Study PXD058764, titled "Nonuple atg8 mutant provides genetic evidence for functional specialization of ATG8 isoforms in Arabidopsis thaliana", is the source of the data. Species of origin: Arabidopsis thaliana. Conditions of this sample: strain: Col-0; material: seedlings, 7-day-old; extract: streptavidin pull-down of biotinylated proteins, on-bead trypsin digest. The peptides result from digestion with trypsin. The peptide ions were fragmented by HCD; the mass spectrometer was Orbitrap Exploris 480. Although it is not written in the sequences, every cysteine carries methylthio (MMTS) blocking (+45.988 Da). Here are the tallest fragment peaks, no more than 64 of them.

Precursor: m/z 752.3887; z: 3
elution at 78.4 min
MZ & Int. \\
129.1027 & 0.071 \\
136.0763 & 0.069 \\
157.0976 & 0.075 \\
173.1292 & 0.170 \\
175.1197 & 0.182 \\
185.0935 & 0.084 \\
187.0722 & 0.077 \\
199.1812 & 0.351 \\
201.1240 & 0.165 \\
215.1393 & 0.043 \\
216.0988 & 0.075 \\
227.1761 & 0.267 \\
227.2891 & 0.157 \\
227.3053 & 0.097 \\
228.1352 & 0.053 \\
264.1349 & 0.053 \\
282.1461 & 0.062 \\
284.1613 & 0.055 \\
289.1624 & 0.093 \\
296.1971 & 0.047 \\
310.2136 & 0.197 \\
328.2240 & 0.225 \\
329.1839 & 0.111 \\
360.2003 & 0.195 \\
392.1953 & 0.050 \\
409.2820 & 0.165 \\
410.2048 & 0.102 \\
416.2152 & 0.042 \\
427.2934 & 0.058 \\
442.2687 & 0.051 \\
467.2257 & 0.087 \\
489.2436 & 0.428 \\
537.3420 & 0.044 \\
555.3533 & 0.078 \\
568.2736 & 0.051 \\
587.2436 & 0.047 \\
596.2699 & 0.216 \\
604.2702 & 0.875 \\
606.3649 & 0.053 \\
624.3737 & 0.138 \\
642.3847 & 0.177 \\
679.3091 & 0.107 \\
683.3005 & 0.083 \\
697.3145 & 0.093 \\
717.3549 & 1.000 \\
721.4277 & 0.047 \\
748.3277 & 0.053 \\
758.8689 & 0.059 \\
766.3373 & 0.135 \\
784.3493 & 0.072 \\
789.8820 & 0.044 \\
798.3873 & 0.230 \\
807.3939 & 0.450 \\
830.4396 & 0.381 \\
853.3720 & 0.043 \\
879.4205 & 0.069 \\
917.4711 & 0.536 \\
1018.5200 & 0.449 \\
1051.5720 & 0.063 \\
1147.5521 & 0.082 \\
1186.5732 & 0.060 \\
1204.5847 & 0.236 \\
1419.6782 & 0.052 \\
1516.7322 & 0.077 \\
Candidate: LLTVQSPPSQGETSLIDEANR
Probability correct: 99%
Other possibilities: none
Chemical formula: C95H159N27O36
Calculated mass: 2254.1441 Da
Precursor mass error: +0.1 ppm
Bond coverage: 17 of 20
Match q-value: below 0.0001
Stretches of unproven order: S9-Q10, G11-E12
Fragment matches: 175.1197 is y1, 289.1624 is y2, 360.2003 is y3, 489.2436 is y4, 604.2702 is y5, 717.3549 is y6, 830.4396 is y7, 917.4711 is y8, 1018.5200 is y9, 1204.5847 is y11, 1419.6782 is y13, 1516.7322 is y14, 758.8689 is y14(2+), 807.3939 is y15(2+), 227.1761 is b2, 328.2240 is b3, 427.2934 is b4, 555.3533 is b5, 642.3847 is b6, 587.2436 is y5-NH3, 1186.5732 is y11-H2O, 798.3873 is y15-H2O(2+), 310.2136 is b3-H2O, 409.2820 is b4-H2O, 537.3420 is b5-H2O, 624.3737 is b6-H2O, 721.4277 is b7-H2O, 199.1812 is a2, 157.0976 is int. SP-CO, 173.1292 is int. TV-CO, 185.0935 is int. SP, 187.0722 is int. GE, 201.1240 is int. TV, 215.1393 is int. LT, 216.0988 is int. QS, 228.1352 is int. VQ, 264.1349 is int. SPP-H2O, 282.1461 is int. SPP, 329.1839 is int. TVQ, 410.2048 is int. QSPP, 416.2152 is int. TVQS, 442.2687 is int. LTVQ, 467.2257 is int. PPSQG, 596.2699 is int. PPSQGE